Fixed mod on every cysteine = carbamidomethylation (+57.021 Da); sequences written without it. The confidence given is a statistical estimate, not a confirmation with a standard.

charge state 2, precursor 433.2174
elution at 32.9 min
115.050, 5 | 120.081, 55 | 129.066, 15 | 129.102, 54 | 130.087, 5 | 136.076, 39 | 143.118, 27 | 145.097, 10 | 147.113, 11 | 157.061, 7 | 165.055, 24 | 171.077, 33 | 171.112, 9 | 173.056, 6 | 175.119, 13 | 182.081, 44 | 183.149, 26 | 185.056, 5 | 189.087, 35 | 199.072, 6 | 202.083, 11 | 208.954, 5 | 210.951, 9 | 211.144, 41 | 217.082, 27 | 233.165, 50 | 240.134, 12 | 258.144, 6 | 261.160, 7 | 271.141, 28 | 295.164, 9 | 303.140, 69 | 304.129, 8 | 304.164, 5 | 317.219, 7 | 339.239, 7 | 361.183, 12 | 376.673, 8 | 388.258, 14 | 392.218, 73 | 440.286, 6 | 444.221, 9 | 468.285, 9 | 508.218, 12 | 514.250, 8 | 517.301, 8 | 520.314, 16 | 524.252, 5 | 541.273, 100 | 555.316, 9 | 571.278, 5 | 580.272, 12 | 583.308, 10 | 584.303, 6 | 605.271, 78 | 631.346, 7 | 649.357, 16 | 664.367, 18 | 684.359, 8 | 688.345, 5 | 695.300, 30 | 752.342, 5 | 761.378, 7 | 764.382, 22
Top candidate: TDEKPLY
Match confidence: 0.90
Formula: C39H60N8O14; Bonds covered: 6 of 6; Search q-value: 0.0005; Source protein: ATP synthase subunit gamma (atp5f1c, A0A8M1P526); Measured neutral mass: 864.420 Da; Peptide ends: one end was not made by the enzyme; Order not shown by the fragments: none
Peak labels:
115.050, 5 "?" | 120.081, 55 "?" | 129.066, 15 "?" | 129.102, 54 "?" | 130.087, 5 "?" | 136.076, 39 "Y immonium" | 143.118, 27 "?" | 145.097, 10 "?" | 147.113, 11 "?" | 157.061, 7 "?" | 165.055, 24 "?" | 171.077, 33 "?" | 171.112, 9 "?" | 173.056, 6 "?" | 175.119, 13 "?" | 182.081, 44 "y1+" | 183.149, 26 "?" | 185.056, 5 "?" | 189.087, 35 "a2+" | 199.072, 6 "b2-H2O+" | 202.083, 11 "?" | 208.954, 5 "?" | 210.951, 9 "?" | 211.144, 41 "?" | 217.082, 27 "b2+" | 233.165, 50 "?" | 240.134, 12 "?" | 258.144, 6 "?" | 261.160, 7 "?" | 271.141, 28 "?" | 295.164, 9 "y2+" | 303.140, 69 "?" | 304.129, 8 "?" | 304.164, 5 "?" | 317.219, 7 "?" | 339.239, 7 "internal-KPL" | 361.183, 12 "?" | 376.673, 8 "?" | 388.258, 14 "?" | 392.218, 73 "y3+" | 440.286, 6 "?" | 444.221, 9 "?" | 468.285, 9 "internal-EKPL" | 508.218, 12 "?" | 514.250, 8 "?" | 517.301, 8 "?" | 520.314, 16 "y4+" | 524.252, 5 "?" | 541.273, 100 "?" | 555.316, 9 "?" | 571.278, 5 "b5+" | 580.272, 12 "?" | 583.308, 10 "?" | 584.303, 6 "?" | 605.271, 78 "?" | 631.346, 7 "y5-H2O+" | 649.357, 16 "y5+" | 664.367, 18 "?" | 684.359, 8 "b6+" | 688.345, 5 "?" | 695.300, 30 "?" | 752.342, 5 "?" | 761.378, 7 "?" | 764.382, 22 "y6+"

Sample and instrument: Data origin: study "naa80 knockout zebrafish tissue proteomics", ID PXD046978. This sample is of Danio rerio origin. Zebrafish carrying CRISPR knockout alleles of naa80, the actin N-terminal acetyltransferase, were used to test whether Naa80 acetylates actins in vivo. Skeletal muscle, heart and gut from wild-type, heterozygous and homozygous (two allele) adult fish were analysed by shotgun proteomics to read actin N-terminal acetylation status. The sample: material: gut; genotype: wild type. The peptides come from proteins digested with trypsin. Fragment spectra were generated by HCD and measured on Orbitrap Exploris 480.